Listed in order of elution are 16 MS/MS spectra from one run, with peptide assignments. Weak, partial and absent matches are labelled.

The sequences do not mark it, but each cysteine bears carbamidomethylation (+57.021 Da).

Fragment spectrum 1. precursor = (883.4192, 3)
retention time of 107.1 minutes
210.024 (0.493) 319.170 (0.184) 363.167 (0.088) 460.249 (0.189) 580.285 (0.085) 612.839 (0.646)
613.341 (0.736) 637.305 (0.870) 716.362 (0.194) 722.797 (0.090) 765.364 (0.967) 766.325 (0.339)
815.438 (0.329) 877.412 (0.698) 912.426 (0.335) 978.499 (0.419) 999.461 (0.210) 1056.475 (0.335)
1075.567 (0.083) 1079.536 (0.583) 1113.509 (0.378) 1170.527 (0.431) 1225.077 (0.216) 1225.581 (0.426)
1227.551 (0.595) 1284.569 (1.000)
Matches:
#1 QAYQYARPDGTGNFTYVQQGQQK	90%
Mass error: -2.2 ppm; Backbone bonds with an ion: 7 of 22; From protein: TonB-dependent ferric siderophore receptor (PP_1847, Q88LT1); Taxon: Pseudomonas putida; Precursor neutral mass: 2647.236 Da
Interpreted peaks:
b3 363.167
y4 460.249
y6 716.362
y7 815.438
prec-H2O^3 877.412
y8 978.499
y9 1079.536
y21^2 1225.077
y21^2 M+1 1225.581

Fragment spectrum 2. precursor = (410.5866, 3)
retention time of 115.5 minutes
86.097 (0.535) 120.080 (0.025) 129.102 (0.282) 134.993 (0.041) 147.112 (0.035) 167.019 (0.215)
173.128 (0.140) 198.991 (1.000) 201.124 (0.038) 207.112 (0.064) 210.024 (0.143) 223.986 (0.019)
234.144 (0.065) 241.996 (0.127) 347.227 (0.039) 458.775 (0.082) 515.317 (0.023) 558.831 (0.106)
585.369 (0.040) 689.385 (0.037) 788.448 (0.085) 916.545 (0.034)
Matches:
#1 LSLKVNEVLSK	99%
Mass error: -0.9 ppm; Backbone bonds with an ion: 8 of 10; From protein: Phosphoribosylaminoimidazole-succinocarboxamide synthase (purC, Q88NG9); Taxon: Pseudomonas putida; Precursor neutral mass: 1228.738 Da
Interpreted peaks:
Imm-L/I 86.097
y1-H2O 129.102
y1 147.112
a2 173.128
b2 201.124
y2 234.144
y3 347.227
y8^2 458.775
y9^2 515.317
y10^2 558.831
y6 689.385
y7 788.448
y8 916.545

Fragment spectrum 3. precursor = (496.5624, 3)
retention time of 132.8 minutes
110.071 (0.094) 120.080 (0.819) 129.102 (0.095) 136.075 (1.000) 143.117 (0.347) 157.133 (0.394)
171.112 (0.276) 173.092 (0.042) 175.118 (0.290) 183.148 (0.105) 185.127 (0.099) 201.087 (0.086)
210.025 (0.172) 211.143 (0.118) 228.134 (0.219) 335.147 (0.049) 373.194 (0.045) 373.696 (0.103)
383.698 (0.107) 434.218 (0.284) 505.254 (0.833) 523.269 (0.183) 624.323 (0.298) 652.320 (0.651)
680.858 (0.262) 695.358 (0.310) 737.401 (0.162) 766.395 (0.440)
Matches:
#1 ALAEQCYFAVCR	99%
Mass error: -2.9 ppm; Backbone bonds with an ion: 6 of 11; From protein: Biosynthetic arginine decarboxylase (speA, Q88QC7); Taxon: Pseudomonas putida; Precursor neutral mass: 1486.665 Da
Interpreted peaks:
Imm-F 120.080
Imm-Y 136.075
internal-AV-CO 143.117
a2 157.133
internal-AV 171.112
internal-AE-CO 173.092
y1 175.118
b2 185.127
internal-AE 201.087
y2 335.147
y3 434.218
y4 505.254
y5 652.320

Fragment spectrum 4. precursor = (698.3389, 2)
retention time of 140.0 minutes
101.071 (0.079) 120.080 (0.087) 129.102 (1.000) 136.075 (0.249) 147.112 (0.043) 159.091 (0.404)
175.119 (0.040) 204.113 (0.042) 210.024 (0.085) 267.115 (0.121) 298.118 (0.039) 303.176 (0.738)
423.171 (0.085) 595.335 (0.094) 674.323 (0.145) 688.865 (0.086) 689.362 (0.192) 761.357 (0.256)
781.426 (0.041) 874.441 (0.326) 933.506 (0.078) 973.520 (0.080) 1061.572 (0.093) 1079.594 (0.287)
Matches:
#1 YMQVLSPELCR	99%
Mass error: -3.9 ppm; Backbone bonds with an ion: 5 of 10; From protein: Formyltetrahydrofolate deformylase (purU-I, Q88R07); Taxon: Pseudomonas putida; Precursor neutral mass: 1394.663 Da
Interpreted peaks:
Imm-Q 101.071
Imm-Y 136.075
y1 175.119
a2 267.115
b3 423.171
y5 674.323
y6 761.357
y7 874.441
y8 973.520

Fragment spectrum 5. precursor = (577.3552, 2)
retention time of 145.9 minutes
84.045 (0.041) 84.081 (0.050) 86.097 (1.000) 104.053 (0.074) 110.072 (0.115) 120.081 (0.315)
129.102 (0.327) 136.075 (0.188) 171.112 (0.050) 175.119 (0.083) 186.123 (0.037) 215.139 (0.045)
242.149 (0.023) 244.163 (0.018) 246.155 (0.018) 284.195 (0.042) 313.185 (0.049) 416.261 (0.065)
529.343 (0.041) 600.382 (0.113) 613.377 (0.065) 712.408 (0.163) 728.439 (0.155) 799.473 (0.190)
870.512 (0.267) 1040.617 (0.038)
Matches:
#1 IGIAAQALGIAR	99%
Mass error: -1.8 ppm; Backbone bonds with an ion: 10 of 11; From protein: 3-sulfinopropanoyl-CoA desulfinase (PP_3492, Q88H69); Taxon: Pseudomonas putida; Precursor neutral mass: 1152.696 Da
Interpreted peaks:
Imm-Q-NH3 84.045
Imm-L/I 86.097
b2 171.112
y1 175.119
internal-GIA 242.149
y2 246.155
b3 284.195
internal-QAL 313.185
y4 416.261
y5 529.343
y6 600.382
y7 728.439
y8 799.473
y9 870.512
y11 1040.617

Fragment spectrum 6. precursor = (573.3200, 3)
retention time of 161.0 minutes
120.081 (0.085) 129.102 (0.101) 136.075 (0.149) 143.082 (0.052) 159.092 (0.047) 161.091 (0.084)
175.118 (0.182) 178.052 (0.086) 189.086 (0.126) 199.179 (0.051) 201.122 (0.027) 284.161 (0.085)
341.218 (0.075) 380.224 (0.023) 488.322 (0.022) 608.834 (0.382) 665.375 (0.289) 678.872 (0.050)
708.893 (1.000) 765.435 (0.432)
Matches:
#1 STISLALSADRDSLLR	90%
Mass error: +0.7 ppm; Backbone bonds with an ion: 7 of 15; From protein: Uncharacterized protein (PP_4562, Q88EA4); Taxon: Pseudomonas putida; Precursor neutral mass: 1716.938 Da
Interpreted peaks:
a2 161.091
y1 175.118
b2 189.086
internal-IS 201.122
b3-H2O 284.161
y6^2 380.224
y4 488.322
y11^2 608.834
y12^2 665.375
y13^2 708.893
y14^2 765.435

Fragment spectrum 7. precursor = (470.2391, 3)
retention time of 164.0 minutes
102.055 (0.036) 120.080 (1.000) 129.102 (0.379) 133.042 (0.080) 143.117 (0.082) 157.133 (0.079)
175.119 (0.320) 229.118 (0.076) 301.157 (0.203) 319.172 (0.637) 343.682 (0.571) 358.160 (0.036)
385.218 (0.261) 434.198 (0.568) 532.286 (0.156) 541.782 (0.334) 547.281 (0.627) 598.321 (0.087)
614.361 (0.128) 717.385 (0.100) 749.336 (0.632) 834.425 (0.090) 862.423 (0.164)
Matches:
#1 RDLFCGLLDGSR	99%
Mass error: +1.8 ppm; Backbone bonds with an ion: 8 of 11; From protein: Methionine/glutamine aminotransferase (PP_0858, Q88PJ2); Taxon: Pseudomonas putida; Precursor neutral mass: 1407.695 Da
Interpreted peaks:
Imm-F 120.080
Imm-C(cam) 133.042
y1 175.119
internal-DL 229.118
y3 319.172
b3 385.218
y4 434.198
b4 532.286
y5 547.281
y7 717.385
b6 749.336
a7 834.425
b7 862.423

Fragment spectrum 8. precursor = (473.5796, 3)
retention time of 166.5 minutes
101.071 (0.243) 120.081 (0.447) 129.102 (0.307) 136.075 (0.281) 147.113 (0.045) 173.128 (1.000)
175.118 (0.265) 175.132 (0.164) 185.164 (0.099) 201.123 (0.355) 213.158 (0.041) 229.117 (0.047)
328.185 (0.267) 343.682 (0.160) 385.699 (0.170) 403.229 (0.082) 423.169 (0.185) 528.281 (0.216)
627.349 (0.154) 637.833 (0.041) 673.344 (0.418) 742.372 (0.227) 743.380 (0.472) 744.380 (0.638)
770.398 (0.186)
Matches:
#1 YMQILPPQLCR	90%
Mass error: -2.8 ppm; Backbone bonds with an ion: 4 of 10; From protein: Formyltetrahydrofolate deformylase (purU-II, Q88N49); Taxon: Pseudomonas putida; Precursor neutral mass: 1417.717 Da
Interpreted peaks:
Imm-Q 101.071
Imm-Y 136.075
y1 175.118
y6^2 385.699
b3 423.169
y5 673.344
y6 770.398

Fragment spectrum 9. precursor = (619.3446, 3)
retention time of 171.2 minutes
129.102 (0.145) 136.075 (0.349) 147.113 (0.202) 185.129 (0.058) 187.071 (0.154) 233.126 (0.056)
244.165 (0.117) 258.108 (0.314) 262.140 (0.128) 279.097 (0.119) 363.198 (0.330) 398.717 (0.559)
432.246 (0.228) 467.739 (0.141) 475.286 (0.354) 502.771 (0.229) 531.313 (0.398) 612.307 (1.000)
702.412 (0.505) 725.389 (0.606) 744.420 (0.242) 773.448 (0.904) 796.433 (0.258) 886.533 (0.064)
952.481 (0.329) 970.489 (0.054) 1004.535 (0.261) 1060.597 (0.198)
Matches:
#1 SRPAAELASSLANLGATVK	90%
Mass error: -2.3 ppm; Backbone bonds with an ion: 8 of 18; From protein: Dihydrofolate synthase/folylpolyglutamate synthase (folC, Q88LD8); Taxon: Pseudomonas putida; Precursor neutral mass: 1855.012 Da
Interpreted peaks:
y1-H2O 129.102
y1 147.113
internal-LA 185.129
b7^2 363.198
b8^2 398.717
y5 475.286
b6 612.307
y7 702.412
b7 725.389
y8 773.448
b8 796.433
y9 886.533
b10-H2O 952.481
b10 970.489
y11 1060.597
Further peaks fit a co-eluting peptide: ADAFVYDAPYNVVAVDK [z=3] - b2 187.071, b3 258.108, y2 262.140, y4 432.246, y5 531.313, y7 744.420, y9 1004.535

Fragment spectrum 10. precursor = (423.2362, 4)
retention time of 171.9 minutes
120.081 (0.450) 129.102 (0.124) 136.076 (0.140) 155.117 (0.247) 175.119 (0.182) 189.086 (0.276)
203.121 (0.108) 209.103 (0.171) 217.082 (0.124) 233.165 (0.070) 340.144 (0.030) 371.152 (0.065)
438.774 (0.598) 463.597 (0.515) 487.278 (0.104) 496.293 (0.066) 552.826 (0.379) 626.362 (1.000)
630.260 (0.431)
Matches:
#1 VMAHFLDGLVIYRR	99%
Mass error: -1.6 ppm; Backbone bonds with an ion: 6 of 13; From protein: DUF1456 family protein (PP_1190, Q88NL7); Taxon: Pseudomonas putida; Precursor neutral mass: 1688.916 Da
Interpreted peaks:
Imm-F 120.081
Imm-Y 136.076
y1 175.119
a2 203.121
internal-AH 209.103
internal-MAH 340.144
y7^2 438.774
y11^3 463.597
y12^3 487.278
y9^2 552.826
y10^2 626.362

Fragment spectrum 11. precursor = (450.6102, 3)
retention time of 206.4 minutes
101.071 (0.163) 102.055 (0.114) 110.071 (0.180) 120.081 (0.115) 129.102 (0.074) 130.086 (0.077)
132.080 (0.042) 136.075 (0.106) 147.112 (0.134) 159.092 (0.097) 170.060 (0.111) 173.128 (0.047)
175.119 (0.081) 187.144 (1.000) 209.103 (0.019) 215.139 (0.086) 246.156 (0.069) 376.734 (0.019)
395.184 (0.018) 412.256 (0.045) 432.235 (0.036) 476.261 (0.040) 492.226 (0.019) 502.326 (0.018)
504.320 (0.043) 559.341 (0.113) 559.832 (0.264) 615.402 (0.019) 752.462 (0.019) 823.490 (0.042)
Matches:
#1 TLQALAHLLLEK	99%
Mass error: +0.7 ppm; Backbone bonds with an ion: 7 of 11; From protein: Helicase SNF2/RAD54 family (PP_2146, Q88KZ3); Taxon: Pseudomonas putida; Precursor neutral mass: 1348.809 Da
Interpreted peaks:
Imm-Q 101.071
Imm-E 102.055
Imm-H 110.071
y1-H2O 129.102
y1-NH3 130.086
y1 147.112
a2 187.144
internal-AH 209.103
b2 215.139
y6^2 376.734
y7^2 412.256
y4 502.326
y9^2 504.320
y10-H2O^2 559.341
y10-NH3^2 559.832
y5 615.402
y6 752.462
y7 823.490

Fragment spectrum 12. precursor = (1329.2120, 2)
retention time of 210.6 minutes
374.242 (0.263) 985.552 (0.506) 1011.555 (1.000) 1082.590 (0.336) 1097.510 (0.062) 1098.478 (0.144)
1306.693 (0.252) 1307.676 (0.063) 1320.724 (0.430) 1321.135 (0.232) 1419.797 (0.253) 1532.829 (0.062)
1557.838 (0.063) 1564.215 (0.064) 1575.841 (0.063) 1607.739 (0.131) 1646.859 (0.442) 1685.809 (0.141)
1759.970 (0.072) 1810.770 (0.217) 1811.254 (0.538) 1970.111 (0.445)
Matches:
#1 STELAGEPIVQILSHAPGNGQAIGGLK	90%
Mass error: -3.4 ppm; Backbone bonds with an ion: 8 of 26; From protein: Phosphoglucomutase (pgm, Q88GY7); Taxon: Pseudomonas putida; Precursor neutral mass: 2656.409 Da
Interpreted peaks:
y4 374.242
y20^2 985.552
y11 1011.555
y12 1082.590
y14 1306.693
prec-NH3^2 1320.724
y15 1419.797
y16 1532.829
b15-H2O 1557.838
b15 1575.841
b16 1646.859
y18 1759.970
y20 1970.111

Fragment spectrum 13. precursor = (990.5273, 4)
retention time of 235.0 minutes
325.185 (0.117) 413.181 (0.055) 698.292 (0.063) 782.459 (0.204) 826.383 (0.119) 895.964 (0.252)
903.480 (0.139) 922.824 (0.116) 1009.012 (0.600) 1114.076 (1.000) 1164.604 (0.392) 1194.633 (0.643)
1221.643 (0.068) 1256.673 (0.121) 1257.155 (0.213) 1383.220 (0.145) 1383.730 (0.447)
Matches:
#1 LAALKPGMPWEPGVALTPLPEPGKVDYLDGLVADATEK	60%
Precursor neutral mass: 3958.080 Da
Interpreted peaks:
internal-PGVA 325.185
internal-PWE 413.181
b8 782.459
y17^2 895.964
y9 903.480
y19^2 1009.012
y21^2 1114.076
y22^2 1164.604
b11 1194.633
y24^2 1256.673

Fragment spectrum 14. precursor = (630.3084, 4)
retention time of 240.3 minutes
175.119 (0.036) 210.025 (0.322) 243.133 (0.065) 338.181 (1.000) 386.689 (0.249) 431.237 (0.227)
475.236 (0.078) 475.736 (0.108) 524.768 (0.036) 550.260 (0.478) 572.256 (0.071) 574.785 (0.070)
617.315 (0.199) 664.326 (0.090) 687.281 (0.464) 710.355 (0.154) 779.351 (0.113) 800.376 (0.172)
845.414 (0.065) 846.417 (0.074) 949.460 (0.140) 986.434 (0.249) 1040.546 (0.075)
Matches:
#1 DWRNDIEGLGTLFSNHIPDYR	65%
#2 DWRNDIEGLGTLFSNHLPDYR	25%
Precursor neutral mass: 2517.204 Da
Interpreted peaks, taking the likeliest candidate:
y1 175.119
internal-IE 243.133
y2 338.181
y4 550.260
b4 572.256
y9^2 574.785
b5 687.281
y12^2 710.355
b6 800.376
b8 986.434

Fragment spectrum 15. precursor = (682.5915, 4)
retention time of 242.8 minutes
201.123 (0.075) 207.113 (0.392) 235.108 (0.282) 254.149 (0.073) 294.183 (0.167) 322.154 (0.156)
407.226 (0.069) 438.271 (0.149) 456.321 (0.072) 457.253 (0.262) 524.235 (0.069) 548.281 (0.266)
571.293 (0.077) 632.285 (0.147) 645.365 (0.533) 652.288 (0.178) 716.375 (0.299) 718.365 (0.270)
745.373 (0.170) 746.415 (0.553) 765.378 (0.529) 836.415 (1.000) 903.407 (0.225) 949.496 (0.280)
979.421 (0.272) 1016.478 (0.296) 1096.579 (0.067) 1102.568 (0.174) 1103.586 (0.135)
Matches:
#1 TDGTSAVLLEVNSQTDFLALQDDFK	90%
Mass error: +3.0 ppm; Backbone bonds with an ion: 9 of 24; From protein: Elongation factor Ts (tsf, Q88MH9); Taxon: Pseudomonas putida; Precursor neutral mass: 2726.337 Da
Interpreted peaks:
y2 294.183
y4 524.235
b7 632.285
y5 652.288
b8 745.373
y6 765.378
y7 836.415
y8 949.496
y9 1096.579

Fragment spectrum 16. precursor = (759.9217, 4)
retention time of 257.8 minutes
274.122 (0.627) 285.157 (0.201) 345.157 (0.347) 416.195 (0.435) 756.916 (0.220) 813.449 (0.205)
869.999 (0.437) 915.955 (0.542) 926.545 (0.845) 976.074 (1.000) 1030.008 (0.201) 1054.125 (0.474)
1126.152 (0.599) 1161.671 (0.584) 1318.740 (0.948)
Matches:
#1 AAMAAVAEAGSGVVLLLGHPLDGDVLLAHIR	90%
Mass error: -0.4 ppm; Backbone bonds with an ion: 12 of 30; From protein: 3,4-dihydroxy-2-butanone 4-phosphate synthase (ribAB-I, Q88QH7); Taxon: Pseudomonas putida; Precursor neutral mass: 3035.658 Da
Interpreted peaks:
b3 274.122
b4 345.157
b5 416.195
y14^2 756.916
y15^2 813.449
y16^2 869.999
y17^2 926.545
y18^2 976.074
y20^2 1054.125
y22^2 1126.152
y23^2 1161.671
y12 1318.740

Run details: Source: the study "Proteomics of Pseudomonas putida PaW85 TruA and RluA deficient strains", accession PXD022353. Organism(s): Pseudomonas putida KT2440. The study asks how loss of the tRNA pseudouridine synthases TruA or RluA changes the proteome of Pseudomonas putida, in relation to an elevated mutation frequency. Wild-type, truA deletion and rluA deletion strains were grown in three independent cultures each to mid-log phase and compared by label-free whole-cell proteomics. Enzyme used for proteolysis: trypsin. These spectra were measured on LTQ Orbitrap XL.